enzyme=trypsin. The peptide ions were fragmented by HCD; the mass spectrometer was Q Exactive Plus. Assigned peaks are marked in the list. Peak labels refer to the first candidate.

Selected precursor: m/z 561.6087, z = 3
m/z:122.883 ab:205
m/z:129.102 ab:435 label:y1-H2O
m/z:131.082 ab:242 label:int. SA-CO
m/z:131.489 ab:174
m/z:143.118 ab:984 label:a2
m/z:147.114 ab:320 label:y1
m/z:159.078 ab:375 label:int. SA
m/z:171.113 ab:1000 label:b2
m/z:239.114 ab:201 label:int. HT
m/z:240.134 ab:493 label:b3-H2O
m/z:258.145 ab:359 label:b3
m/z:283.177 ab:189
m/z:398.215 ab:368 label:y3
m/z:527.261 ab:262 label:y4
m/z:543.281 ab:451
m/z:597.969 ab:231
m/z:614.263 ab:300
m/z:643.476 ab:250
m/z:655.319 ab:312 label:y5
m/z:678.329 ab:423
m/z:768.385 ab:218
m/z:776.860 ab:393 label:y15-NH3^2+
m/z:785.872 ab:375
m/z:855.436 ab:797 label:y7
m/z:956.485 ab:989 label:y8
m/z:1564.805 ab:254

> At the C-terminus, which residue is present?
Lysine, i.e. K.

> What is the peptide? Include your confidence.
LGSASSSHTSIQENHK (firm, 99%)

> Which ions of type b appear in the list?
b2 and b3.

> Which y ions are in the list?
y1, y3, y4, y5, y7 and y8.